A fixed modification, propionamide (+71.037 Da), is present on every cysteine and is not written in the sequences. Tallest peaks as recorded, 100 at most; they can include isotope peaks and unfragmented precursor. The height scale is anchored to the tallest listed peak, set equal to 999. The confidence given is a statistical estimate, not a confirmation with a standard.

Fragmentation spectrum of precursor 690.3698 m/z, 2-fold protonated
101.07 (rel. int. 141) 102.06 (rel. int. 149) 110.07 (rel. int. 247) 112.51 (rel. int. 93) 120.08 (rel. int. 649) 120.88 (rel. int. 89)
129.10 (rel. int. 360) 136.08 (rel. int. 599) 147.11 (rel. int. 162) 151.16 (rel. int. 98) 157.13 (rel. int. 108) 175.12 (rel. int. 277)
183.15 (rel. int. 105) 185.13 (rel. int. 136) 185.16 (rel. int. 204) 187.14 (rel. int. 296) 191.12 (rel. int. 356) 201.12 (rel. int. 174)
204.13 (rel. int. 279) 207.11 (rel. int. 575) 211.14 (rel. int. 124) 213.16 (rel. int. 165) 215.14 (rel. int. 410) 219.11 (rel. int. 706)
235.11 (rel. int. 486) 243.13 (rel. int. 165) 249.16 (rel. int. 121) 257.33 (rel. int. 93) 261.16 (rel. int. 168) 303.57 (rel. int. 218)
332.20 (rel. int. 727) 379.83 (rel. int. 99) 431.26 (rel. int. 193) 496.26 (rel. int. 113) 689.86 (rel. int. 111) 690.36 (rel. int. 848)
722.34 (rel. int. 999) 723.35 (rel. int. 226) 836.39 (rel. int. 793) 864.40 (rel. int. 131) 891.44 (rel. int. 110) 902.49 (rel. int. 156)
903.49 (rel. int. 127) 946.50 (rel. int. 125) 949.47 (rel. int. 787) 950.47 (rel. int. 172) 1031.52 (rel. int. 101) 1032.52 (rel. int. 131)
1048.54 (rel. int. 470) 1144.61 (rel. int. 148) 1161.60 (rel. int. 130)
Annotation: 102.06 [imm E], 120.08 [imm F], 175.12 [y1+], 185.16 [int IV-CO], 191.12 [a2+], 207.11 [int FS-CO], 213.16 [int IV], 219.11 [b2+], 235.11 [int FS], 261.16 [int FI], 332.20 [b3+], 431.26 [b4+], 496.26 [y4+], 722.34 [y6+], 723.35 [y6+ isotope], 836.39 [y7+], 949.47 [y8+], 950.47 [y8+ isotope], 1031.52 [y9-NH3+], 1048.54 [y9+], 1144.61 [y10-NH3+]
Call: AFIVLNPEFSSR - 0.99
Intensity explained: 59%; Bond coverage: 7 of 11; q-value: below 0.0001; Species: Bos taurus; Precursor neutral mass: 1378.725 Da; Order not fixed by the main ion series: A1-F2, P7-E8, F9-S11

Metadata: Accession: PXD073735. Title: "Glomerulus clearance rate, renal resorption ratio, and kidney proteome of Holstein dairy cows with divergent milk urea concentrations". Species sampled: Bos taurus. Conditions of this sample: strain: German Holstein; material: kidney cortex and medulla; medium: total mixed ration, 15% crude protein. Proteolytic enzyme: trypsin. Instrument used: Q Exactive HF.